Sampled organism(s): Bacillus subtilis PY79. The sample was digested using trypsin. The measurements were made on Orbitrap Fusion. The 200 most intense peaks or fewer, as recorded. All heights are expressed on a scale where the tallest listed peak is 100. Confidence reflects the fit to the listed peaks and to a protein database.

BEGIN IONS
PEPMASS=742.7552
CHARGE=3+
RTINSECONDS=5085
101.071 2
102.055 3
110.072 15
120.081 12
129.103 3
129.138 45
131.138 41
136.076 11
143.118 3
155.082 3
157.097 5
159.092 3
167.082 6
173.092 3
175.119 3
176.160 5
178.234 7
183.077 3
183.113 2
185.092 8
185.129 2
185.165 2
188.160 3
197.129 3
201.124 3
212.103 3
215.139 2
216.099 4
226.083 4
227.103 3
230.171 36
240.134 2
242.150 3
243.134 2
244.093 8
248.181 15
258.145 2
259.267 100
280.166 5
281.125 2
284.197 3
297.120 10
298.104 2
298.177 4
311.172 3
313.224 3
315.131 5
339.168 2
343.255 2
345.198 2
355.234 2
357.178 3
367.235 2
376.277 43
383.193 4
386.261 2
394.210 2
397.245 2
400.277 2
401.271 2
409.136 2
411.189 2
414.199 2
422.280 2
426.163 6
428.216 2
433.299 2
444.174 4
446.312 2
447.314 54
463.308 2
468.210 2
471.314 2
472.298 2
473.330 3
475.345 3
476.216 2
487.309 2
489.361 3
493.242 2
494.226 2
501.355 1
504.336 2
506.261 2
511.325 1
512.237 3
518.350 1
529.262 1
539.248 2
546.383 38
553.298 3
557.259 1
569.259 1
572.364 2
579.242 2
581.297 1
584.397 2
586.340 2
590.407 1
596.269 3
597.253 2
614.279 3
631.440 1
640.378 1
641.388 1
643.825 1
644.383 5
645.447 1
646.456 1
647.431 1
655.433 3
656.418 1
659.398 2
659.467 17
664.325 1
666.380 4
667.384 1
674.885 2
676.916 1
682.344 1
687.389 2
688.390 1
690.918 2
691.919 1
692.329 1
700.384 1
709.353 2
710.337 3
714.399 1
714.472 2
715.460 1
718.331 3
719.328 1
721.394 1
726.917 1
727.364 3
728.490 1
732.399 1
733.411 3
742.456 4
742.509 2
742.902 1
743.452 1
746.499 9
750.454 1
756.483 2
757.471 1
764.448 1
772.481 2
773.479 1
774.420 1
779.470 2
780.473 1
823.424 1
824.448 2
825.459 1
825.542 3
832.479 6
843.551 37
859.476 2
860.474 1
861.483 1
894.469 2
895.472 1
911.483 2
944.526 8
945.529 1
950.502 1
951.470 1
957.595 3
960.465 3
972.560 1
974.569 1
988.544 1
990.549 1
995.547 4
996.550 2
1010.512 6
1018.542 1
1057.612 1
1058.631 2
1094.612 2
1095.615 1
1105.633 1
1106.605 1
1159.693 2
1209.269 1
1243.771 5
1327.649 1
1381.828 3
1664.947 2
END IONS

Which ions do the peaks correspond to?
376.28 y1 | 447.31 y2 | 546.38 y3 | 659.47 y4 | 746.50 y5 | 843.55 y6 | 422.28 y6^2 | 957.60 y7 | 1159.69 y9 | 750.45 y13^2 | 315.13 b3 | 444.17 b4 | 557.26 b5 | 614.28 b6 | 727.36 b7 | 911.48 b9 | 728.49 y5-H2O | 825.54 y6-H2O | 183.08 b2-H2O | 297.12 b3-H2O | 298.10 b3-NH3 | 426.16 b4-H2O | 539.25 b5-H2O | 596.27 b6-H2O | 597.25 b6-NH3 | 709.35 b7-H2O | 710.34 b7-NH3 | 823.42 b8-NH3 | 950.50 b10-H2O | 102.06 a1 | 173.09 a2 | 529.26 a5 | 240.13 internal-GVT-H2O | 242.15 internal-LAG | 258.15 internal-GVT | 280.17 internal-PSL-H2O | 284.20 internal-LGI | 298.18 internal-PSL | 339.17 internal-NEL-H2O | 355.23 internal-GILA | 357.18 internal-NEL | 397.25 internal-PSLV | 414.20 internal-NELG | 428.22 internal-ANEL | 230.17 cleaved tag | 129.14 tag reporter | 131.14 tag reporter

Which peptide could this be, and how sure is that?
EANELGILAGVTTNPSLVAK[+229.1629]
ID confidence: 98%

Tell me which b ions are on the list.
b3, b4, b5, b6, b7 and b9.

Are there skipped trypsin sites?
No.